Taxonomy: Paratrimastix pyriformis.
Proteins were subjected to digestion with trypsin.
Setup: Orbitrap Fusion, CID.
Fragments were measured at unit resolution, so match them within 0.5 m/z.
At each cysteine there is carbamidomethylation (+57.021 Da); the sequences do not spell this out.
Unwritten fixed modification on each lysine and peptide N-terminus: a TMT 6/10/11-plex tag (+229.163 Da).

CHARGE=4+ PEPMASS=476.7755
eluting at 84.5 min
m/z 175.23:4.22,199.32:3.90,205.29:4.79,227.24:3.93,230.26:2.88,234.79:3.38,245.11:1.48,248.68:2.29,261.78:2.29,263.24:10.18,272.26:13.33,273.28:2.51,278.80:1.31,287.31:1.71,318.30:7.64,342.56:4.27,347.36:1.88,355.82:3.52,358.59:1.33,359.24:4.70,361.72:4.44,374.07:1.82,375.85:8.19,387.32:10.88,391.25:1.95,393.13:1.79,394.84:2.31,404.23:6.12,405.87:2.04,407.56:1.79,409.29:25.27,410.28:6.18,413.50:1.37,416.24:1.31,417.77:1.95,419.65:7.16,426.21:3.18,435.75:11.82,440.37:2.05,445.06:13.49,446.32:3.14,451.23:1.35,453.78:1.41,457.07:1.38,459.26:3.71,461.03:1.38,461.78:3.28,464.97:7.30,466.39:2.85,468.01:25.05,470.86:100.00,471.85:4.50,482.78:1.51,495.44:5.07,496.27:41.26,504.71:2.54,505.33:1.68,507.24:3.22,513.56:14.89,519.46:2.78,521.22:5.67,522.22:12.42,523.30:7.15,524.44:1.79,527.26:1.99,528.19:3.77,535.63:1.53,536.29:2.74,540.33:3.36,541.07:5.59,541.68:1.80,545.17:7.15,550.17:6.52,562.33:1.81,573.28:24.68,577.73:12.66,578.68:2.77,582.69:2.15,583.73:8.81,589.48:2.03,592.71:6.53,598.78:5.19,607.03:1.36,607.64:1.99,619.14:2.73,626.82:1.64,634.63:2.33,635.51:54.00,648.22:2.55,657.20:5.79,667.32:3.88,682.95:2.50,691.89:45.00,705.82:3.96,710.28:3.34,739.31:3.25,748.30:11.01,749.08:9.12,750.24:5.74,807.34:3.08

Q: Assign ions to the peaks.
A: 175.23: y1 | 272.26: y2 | 409.29: y3 | 522.22: y4 | 375.85: y6 2+ | 513.56: b4 2+ | 691.89: b7 2+ | 577.73: b10 3+ or b5 2+ | 635.51: y5 or b6 2+ | 748.30: b8 2+ or y10-NH3 2+ | 410.28: y3 13C

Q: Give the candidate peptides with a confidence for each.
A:
1) YQFKEDLLHPR, confident, 99%

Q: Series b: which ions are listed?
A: b4 and b7.